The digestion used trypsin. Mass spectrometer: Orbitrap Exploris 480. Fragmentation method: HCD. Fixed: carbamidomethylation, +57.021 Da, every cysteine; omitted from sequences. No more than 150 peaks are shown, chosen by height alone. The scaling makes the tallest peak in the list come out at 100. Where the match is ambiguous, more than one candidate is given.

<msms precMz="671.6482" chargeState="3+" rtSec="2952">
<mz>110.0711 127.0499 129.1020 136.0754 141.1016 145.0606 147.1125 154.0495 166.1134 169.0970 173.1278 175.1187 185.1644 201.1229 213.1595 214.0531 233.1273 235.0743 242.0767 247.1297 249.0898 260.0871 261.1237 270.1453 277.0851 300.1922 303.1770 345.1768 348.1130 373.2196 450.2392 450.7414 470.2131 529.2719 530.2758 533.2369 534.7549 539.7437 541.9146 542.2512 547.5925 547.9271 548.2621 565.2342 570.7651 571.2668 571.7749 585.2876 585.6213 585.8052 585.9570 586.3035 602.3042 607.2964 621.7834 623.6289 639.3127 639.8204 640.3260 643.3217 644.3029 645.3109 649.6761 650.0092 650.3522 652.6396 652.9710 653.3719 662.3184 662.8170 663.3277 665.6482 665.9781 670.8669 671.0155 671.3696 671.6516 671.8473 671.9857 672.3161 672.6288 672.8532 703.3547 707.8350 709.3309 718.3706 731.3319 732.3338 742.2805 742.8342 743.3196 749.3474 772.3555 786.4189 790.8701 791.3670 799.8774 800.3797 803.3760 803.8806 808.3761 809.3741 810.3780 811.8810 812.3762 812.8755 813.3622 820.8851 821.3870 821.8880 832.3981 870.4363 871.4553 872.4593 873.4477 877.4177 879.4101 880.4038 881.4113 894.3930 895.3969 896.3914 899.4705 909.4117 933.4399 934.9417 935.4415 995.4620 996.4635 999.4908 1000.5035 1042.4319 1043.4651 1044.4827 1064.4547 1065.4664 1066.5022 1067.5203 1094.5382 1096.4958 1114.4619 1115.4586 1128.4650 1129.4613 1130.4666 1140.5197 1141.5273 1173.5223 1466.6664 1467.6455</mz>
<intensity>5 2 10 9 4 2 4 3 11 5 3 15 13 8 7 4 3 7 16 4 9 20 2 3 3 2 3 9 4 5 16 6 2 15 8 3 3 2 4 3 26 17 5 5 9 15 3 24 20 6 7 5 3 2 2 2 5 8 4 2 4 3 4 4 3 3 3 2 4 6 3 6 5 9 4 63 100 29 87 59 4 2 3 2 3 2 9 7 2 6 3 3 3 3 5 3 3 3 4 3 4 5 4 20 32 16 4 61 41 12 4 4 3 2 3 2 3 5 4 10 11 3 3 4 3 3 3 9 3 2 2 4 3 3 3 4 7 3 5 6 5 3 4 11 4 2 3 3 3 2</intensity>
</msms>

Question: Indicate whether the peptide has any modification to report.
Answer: No, none to report.

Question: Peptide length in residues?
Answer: It contains 16 residues.

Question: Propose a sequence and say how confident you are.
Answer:
1. GSDIPEEDRDYYLERR (prob. 99%)

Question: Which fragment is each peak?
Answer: 127.0499 b2-18, 136.0754 immonium Y, 145.0606 b2, 166.1134 y2^2, 175.1187 y1, 242.0767 b3-18, 260.0871 b3, 450.2392 y6^2, 450.7414 y6^2 M+1, 585.2876 y13^3, 585.6213 y13^3 M+1, 585.8052 y8^2, 585.9570 y13^3 M+2, 586.3035 y8^2 M+1, 623.6289 y14^3, 643.3217 y9^2, 652.6396 y15^3, 652.9710 y15^3 M+1, 665.6482 precursor-18^3, 665.9781 precursor-18^3 M+1, 671.6516 precursor^3, 671.9857 precursor^3 M+1, 672.3161 precursor^3 M+2, 707.8350 y10^2, 772.3555 y11^2, 811.8810 y12-18^2, 812.3762 y12-17^2, 812.8755 y12-17^2 M+1, 820.8851 y12^2, 821.3870 y12^2 M+1, 821.8880 y12^2 M+2, 899.4705 y6, 934.9417 y14^2, 935.4415 y14^2 M+1, 1114.4619 b10, 1115.4586 b10 M+1
Further peaks fit a co-eluting peptide: VLSM[Oxidation]YSDPEQR, 2+, precursor 670.81. Ions: 213.1595 b2, 300.1922 b3, 303.1770 y2, 529.2719 y4, 644.3029 y5, 731.3319 y6, 894.3930 y7, 1128.4650 y9